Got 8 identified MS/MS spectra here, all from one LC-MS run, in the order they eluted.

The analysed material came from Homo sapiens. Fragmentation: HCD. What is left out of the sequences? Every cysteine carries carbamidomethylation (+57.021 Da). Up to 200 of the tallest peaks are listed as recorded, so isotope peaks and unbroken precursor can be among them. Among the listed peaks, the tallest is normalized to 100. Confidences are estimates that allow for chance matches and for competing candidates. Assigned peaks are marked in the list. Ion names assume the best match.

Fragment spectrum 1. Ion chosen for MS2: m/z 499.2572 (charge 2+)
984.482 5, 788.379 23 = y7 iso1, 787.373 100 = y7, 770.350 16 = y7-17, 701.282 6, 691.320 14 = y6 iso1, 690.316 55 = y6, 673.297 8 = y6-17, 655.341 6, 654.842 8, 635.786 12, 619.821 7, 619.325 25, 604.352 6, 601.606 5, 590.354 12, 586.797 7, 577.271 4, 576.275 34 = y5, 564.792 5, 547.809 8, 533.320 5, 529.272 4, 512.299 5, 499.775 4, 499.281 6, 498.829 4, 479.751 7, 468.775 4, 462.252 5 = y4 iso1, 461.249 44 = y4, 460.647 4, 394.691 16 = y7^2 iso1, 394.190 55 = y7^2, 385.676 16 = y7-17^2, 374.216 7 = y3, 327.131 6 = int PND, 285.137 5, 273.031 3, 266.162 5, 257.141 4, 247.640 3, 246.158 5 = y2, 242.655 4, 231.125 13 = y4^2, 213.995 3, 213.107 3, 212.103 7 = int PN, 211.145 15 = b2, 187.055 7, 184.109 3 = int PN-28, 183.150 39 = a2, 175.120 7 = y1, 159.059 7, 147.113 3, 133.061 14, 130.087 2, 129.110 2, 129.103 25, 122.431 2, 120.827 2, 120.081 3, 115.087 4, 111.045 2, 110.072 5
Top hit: PLPNDSQAR
How sure: almost certain
Elemental formula: C41H68N14O15
Matched intensity: 65%
Species: Homo sapiens

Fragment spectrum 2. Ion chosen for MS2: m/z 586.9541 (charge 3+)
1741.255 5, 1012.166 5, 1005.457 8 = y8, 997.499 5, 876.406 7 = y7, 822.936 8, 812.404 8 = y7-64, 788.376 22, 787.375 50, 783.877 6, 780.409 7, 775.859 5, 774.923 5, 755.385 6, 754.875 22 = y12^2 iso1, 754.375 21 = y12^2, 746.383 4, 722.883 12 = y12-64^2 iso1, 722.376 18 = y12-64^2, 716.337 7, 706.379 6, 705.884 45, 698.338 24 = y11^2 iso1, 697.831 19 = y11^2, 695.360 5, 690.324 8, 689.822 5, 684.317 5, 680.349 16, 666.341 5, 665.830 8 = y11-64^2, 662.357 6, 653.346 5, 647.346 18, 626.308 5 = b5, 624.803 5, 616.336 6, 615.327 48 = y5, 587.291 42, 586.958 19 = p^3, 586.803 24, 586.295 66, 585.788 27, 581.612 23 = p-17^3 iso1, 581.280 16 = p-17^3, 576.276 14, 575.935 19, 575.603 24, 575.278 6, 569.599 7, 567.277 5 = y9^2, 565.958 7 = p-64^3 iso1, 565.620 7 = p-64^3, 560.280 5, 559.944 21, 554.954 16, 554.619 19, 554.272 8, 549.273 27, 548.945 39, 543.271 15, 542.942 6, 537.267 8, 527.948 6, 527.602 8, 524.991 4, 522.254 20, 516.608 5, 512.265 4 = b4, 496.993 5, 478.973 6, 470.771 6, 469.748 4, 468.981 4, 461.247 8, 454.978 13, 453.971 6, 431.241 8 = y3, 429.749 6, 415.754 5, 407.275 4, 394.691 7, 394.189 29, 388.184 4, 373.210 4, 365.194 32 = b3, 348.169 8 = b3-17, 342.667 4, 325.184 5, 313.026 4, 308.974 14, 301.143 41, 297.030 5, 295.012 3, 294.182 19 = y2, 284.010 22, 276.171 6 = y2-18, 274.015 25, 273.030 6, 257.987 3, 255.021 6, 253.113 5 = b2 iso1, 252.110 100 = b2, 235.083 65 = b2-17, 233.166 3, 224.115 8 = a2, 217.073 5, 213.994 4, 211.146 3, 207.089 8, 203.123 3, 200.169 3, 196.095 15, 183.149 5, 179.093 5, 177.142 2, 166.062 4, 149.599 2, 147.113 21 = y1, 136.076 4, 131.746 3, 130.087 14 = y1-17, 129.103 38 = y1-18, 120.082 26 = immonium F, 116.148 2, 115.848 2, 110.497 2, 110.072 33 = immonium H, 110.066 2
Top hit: NHLFNKENM(ox)PSHFK
How sure: almost certain
Elemental formula: C78H115N23O22S
Matched intensity: 39%
Species: Homo sapiens

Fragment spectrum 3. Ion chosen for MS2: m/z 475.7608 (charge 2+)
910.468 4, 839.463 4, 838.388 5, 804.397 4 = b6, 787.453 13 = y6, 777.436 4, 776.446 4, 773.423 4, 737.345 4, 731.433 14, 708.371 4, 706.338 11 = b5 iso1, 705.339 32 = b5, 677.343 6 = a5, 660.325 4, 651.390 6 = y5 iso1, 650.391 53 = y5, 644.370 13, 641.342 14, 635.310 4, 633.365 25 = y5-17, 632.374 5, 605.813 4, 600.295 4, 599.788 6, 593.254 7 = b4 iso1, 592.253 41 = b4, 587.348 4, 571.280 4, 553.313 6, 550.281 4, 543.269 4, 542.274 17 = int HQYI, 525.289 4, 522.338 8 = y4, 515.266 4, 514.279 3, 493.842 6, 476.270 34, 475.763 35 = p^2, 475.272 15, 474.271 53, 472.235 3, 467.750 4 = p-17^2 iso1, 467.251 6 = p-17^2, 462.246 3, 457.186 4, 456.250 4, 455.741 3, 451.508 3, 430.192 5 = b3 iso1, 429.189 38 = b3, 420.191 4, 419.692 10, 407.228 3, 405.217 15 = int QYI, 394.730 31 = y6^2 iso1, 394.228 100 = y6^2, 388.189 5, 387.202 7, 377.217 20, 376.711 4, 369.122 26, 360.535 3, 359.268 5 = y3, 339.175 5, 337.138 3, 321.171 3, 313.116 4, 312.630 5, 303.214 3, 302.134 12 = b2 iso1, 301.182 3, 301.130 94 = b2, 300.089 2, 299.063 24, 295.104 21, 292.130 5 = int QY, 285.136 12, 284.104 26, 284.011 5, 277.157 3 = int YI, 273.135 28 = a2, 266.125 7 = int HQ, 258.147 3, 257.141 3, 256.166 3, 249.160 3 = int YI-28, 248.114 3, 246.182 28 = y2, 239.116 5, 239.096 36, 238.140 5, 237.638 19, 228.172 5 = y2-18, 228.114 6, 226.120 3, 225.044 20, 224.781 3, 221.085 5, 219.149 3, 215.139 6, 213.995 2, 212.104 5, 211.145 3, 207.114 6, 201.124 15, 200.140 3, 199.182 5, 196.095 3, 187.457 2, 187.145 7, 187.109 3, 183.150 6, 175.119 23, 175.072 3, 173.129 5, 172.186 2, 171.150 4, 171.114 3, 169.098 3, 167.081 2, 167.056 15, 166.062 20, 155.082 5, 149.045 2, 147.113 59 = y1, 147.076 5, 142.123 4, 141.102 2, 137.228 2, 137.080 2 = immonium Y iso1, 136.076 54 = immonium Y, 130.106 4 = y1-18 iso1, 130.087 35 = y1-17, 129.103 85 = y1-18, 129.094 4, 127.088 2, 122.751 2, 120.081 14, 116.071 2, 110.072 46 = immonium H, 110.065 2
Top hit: YHQYIVK
How sure: almost certain
Elemental formula: C46H67N11O11
Matched intensity: 55%
Species: Homo sapiens

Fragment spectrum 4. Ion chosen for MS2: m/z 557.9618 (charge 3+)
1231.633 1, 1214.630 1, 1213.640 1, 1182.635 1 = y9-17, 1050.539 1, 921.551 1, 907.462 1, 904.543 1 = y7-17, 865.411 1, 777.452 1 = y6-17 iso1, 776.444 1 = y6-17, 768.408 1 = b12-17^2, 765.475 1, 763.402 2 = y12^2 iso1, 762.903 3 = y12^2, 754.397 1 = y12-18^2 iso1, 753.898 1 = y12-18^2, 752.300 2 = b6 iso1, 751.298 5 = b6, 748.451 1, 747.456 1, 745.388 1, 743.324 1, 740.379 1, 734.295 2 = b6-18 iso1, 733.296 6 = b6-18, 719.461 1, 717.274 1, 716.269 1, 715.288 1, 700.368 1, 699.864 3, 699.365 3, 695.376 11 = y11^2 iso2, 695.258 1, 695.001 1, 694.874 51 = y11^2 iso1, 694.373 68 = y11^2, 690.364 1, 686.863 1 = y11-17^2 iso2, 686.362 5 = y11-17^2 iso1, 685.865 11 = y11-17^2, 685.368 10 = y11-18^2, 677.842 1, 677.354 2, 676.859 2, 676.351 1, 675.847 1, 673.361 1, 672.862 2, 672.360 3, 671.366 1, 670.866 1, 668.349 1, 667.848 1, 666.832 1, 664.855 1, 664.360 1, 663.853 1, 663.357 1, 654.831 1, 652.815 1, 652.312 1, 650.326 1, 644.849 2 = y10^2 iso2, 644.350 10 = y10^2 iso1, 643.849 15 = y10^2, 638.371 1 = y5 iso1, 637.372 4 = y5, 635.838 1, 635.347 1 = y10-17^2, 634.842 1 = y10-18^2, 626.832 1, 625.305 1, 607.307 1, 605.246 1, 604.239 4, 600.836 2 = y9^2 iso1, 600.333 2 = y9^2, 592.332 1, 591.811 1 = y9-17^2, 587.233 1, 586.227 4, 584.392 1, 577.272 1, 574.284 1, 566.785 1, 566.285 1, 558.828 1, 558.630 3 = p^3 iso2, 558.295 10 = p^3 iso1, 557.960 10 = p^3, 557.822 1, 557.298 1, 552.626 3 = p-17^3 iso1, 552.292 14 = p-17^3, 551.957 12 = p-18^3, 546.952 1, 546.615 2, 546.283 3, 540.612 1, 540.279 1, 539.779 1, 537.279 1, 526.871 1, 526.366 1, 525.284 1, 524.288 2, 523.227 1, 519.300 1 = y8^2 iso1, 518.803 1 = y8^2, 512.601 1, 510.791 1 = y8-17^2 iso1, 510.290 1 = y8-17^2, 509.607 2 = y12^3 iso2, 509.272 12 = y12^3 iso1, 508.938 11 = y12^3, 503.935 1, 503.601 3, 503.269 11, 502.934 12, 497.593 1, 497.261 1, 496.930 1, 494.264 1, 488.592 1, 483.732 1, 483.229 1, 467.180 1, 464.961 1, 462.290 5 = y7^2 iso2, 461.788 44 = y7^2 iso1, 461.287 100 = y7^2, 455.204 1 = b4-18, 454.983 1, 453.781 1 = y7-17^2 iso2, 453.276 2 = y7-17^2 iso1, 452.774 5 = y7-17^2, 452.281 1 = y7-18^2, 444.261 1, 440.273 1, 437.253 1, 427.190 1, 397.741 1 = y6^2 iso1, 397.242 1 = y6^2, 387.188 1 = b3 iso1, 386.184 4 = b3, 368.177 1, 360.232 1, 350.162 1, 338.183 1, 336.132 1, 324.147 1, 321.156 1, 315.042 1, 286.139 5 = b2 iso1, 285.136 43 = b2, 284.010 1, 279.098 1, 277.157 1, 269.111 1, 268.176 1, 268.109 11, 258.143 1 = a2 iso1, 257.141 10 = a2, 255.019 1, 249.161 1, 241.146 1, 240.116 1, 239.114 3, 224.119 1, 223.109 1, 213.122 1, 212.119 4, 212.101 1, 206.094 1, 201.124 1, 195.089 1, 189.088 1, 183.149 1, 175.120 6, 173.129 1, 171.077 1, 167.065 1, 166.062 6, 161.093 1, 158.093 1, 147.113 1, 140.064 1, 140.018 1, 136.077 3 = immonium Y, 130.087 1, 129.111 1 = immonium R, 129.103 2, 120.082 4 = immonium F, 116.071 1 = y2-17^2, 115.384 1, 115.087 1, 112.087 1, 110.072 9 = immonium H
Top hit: FHTSYDKRYIIKT
How sure: highly likely
Elemental formula: C78H118N20O21
Matched intensity: 79%
Species: Homo sapiens

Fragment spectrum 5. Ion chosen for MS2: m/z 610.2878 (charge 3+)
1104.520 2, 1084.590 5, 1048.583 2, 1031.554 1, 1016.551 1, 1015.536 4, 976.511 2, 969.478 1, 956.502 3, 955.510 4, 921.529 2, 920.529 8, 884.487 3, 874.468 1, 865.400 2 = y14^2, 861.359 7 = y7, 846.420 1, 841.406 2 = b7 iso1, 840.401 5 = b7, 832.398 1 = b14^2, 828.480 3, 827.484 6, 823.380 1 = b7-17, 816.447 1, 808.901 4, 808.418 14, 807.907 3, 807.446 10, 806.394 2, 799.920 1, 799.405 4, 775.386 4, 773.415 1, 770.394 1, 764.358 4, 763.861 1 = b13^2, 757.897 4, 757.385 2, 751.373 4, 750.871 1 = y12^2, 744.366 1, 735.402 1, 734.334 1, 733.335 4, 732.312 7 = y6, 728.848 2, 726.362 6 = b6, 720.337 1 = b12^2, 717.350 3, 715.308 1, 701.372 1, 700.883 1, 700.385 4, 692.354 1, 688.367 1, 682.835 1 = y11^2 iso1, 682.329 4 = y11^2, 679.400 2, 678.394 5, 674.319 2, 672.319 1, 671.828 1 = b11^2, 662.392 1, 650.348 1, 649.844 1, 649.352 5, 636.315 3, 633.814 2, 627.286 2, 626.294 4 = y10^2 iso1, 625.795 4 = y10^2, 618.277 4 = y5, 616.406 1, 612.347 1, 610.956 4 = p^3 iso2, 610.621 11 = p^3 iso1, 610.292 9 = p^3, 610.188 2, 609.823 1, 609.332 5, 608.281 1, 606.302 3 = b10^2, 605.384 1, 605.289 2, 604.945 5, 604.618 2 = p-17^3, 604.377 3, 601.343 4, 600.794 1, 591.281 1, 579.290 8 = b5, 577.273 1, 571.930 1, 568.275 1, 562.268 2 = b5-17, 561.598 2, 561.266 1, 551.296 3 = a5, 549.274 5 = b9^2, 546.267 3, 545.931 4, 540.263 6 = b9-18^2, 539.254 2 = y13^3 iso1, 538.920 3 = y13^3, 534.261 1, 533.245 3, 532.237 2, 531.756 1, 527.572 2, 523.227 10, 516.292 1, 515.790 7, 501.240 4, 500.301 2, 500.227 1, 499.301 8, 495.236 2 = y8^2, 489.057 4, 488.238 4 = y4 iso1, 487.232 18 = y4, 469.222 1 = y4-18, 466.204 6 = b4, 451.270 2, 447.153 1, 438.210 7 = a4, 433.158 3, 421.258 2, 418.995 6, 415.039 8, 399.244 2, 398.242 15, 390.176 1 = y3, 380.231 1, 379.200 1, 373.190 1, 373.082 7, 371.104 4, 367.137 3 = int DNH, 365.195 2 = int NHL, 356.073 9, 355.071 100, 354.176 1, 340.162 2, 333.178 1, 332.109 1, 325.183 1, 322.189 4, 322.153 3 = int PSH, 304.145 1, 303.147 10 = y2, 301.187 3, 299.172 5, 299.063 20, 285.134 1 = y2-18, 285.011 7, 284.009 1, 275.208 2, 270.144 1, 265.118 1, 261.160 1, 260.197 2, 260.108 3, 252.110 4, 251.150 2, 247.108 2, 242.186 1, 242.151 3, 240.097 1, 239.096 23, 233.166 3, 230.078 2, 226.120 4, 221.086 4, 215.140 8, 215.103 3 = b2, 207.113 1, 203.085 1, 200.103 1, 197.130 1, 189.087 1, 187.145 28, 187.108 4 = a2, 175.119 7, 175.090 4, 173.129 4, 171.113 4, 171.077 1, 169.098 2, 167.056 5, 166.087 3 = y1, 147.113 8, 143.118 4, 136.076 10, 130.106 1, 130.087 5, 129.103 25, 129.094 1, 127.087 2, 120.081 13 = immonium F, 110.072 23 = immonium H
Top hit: VDNHLFNKENMPSHF
How sure: almost certain
Elemental formula: C81H117N23O24S
Matched intensity: 26%
Species: Homo sapiens

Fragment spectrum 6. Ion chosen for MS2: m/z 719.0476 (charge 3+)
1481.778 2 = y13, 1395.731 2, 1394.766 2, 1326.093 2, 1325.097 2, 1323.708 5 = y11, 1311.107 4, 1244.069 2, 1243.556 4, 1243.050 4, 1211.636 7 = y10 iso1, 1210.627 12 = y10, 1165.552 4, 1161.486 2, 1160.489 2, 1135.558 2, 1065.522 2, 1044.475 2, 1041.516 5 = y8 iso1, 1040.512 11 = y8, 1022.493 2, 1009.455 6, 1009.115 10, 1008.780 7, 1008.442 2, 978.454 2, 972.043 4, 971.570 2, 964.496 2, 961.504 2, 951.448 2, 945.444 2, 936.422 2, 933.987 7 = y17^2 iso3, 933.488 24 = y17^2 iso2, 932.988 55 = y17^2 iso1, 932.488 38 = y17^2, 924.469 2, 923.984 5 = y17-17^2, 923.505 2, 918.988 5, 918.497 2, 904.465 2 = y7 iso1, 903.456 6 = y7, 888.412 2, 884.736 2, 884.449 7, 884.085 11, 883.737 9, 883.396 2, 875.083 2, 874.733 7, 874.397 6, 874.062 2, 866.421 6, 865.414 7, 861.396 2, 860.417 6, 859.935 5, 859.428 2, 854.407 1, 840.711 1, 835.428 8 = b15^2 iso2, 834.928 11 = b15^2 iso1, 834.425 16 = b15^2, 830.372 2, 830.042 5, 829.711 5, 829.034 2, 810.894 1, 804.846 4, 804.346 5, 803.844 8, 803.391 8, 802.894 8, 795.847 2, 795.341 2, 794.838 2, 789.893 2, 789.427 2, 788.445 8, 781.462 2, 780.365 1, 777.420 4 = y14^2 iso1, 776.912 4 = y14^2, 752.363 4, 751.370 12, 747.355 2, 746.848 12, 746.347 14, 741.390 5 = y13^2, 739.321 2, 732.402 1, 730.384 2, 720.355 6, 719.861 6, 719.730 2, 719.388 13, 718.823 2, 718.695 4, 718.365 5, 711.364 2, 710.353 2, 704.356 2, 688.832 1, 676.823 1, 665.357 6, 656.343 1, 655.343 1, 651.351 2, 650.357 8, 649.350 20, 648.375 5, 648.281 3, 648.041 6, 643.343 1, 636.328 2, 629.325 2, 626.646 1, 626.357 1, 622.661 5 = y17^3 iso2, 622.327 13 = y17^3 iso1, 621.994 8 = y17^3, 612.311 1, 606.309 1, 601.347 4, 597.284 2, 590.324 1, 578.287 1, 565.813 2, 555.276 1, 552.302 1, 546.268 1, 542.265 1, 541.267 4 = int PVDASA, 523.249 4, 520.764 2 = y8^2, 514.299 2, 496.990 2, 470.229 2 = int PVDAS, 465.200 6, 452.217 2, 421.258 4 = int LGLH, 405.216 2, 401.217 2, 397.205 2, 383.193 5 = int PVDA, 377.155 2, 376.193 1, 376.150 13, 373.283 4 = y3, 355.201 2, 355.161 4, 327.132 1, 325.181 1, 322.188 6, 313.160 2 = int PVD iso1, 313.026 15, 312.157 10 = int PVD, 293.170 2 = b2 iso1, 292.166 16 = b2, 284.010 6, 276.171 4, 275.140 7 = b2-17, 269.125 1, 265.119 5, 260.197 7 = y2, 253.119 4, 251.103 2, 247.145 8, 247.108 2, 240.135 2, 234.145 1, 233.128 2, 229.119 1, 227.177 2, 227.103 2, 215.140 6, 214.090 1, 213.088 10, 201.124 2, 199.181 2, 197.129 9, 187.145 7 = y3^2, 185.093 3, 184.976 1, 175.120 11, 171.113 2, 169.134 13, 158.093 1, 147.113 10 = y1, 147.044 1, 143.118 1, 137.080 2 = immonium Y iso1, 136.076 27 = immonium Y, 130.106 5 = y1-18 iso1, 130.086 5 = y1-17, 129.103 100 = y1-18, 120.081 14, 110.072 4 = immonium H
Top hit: YKPVDASALGLHDYHDIIK
How sure: almost certain
Elemental formula: C99H151N25O29
Matched intensity: 44%
Species: Homo sapiens

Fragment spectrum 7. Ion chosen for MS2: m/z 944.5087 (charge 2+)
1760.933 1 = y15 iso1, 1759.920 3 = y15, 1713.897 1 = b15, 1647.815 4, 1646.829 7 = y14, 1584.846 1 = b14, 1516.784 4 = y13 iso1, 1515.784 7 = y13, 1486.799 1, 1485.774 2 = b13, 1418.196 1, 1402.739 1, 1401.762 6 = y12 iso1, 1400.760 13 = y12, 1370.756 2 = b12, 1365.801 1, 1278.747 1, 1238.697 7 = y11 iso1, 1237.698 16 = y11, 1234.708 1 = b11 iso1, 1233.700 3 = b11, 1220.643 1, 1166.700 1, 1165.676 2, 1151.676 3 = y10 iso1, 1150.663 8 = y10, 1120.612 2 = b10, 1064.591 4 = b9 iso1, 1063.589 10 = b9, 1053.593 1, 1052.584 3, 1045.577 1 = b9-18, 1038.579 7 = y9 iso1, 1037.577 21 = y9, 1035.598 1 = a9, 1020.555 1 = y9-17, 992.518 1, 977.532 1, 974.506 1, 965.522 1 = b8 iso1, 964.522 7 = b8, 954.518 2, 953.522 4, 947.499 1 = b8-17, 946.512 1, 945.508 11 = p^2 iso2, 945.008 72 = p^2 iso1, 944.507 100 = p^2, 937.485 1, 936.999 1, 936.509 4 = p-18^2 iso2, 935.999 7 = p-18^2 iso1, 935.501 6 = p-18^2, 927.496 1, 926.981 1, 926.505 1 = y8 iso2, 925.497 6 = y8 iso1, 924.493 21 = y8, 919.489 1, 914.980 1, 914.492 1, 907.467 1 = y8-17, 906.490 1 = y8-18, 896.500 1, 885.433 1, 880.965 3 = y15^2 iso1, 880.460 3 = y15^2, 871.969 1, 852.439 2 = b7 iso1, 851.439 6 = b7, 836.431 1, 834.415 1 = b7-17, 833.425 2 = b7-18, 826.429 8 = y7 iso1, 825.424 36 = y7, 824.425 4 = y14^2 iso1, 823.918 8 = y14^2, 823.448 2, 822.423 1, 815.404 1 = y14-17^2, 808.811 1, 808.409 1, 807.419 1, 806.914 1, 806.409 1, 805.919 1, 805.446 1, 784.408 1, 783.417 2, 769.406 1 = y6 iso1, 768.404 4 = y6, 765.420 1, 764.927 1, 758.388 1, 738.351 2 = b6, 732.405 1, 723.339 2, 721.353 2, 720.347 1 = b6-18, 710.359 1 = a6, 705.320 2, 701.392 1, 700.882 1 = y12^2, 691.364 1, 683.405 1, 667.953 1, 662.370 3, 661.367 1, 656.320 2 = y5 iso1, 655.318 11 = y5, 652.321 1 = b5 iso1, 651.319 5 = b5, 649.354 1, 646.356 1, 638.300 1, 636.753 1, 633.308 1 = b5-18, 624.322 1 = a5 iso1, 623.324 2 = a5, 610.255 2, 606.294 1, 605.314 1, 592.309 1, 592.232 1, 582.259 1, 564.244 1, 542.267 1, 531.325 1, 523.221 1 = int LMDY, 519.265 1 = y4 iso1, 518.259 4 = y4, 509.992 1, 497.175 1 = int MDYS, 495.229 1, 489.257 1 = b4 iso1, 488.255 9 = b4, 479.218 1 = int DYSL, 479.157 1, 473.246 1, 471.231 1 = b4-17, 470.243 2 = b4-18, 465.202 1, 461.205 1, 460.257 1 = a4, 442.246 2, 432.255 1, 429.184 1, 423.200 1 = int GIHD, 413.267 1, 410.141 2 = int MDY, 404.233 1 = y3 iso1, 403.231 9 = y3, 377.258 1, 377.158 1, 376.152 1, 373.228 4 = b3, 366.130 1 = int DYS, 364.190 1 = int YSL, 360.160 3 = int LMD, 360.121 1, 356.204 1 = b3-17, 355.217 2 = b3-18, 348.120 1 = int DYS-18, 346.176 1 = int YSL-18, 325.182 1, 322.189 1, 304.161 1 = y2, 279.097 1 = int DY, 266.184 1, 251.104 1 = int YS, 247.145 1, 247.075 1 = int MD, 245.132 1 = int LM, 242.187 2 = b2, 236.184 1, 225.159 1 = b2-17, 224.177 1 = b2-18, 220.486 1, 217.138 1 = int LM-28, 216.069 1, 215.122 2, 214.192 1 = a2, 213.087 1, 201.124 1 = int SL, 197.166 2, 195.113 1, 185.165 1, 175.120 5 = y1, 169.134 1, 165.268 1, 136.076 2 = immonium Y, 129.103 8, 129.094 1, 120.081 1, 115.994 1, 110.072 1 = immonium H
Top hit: KLMDYSLLVGIHDVER
How sure: almost certain
Elemental formula: C84H138N22O25S
Matched intensity: 86%
Species: Homo sapiens

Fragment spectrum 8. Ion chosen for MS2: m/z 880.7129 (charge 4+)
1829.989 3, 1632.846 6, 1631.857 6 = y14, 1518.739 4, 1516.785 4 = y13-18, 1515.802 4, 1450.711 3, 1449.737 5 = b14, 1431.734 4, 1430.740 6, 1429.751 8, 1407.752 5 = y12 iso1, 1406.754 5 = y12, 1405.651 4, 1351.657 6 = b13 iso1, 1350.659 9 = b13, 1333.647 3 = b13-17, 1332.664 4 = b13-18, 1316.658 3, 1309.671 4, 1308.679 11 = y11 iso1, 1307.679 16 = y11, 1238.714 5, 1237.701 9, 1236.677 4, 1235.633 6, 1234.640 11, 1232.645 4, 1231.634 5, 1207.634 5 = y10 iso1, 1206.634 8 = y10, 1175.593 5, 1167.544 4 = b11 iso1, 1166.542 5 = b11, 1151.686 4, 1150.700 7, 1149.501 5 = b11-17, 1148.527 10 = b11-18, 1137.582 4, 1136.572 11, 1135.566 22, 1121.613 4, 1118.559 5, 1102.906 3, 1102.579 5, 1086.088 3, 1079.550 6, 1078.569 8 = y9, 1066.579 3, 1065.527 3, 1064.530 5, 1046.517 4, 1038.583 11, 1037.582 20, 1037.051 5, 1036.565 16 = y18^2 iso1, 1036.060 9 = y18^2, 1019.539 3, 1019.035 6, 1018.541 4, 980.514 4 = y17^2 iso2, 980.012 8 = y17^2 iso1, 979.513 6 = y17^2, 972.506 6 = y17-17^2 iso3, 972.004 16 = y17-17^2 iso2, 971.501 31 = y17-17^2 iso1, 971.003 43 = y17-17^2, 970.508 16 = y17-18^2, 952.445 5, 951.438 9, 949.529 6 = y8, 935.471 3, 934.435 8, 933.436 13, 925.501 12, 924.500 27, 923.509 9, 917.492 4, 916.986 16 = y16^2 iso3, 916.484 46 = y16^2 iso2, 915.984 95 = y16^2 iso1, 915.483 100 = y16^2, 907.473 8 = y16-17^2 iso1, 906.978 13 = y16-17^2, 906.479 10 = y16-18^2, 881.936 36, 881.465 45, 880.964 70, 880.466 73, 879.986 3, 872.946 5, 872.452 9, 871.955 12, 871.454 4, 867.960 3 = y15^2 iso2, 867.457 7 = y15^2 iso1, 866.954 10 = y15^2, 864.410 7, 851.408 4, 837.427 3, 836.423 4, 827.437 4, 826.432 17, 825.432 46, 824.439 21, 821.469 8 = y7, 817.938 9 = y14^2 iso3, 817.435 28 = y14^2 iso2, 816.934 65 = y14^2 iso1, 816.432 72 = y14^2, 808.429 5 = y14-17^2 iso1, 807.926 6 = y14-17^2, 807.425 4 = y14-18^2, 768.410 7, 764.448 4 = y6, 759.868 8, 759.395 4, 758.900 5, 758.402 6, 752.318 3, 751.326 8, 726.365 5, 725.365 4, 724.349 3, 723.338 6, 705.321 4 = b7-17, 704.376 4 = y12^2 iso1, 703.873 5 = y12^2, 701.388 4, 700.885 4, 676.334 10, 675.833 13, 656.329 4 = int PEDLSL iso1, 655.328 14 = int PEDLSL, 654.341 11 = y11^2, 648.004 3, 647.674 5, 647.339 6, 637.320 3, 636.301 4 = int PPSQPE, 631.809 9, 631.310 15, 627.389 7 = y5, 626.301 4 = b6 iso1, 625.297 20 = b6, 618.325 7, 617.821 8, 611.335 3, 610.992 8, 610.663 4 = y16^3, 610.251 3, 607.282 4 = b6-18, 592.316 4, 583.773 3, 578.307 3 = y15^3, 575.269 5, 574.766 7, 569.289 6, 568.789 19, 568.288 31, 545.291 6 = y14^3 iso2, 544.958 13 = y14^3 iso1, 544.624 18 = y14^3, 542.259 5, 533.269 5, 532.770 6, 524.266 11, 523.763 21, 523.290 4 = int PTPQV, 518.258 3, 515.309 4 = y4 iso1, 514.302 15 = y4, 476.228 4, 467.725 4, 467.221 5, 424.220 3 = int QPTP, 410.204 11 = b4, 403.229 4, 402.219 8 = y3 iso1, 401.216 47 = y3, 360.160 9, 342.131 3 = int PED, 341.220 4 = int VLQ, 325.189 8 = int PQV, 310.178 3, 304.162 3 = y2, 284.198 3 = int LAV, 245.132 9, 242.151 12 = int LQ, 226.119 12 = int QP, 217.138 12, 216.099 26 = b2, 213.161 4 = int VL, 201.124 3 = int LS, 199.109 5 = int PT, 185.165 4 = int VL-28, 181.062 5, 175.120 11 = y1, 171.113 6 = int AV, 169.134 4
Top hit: SQPPSQPEDLSLAVLQPTPQVTQEQGHLLPER
How sure: almost certain
Elemental formula: C153H247N43O52
Matched intensity: 52%
Species: Homo sapiens
Likely also present: LMDYSLLVGIHDVER (2+), giving b2 245.13, b3 360.16, y3 403.23, y4 518.26, b6 723.34, b7 836.42, y8 924.50, y9 1037.58, y11 1237.70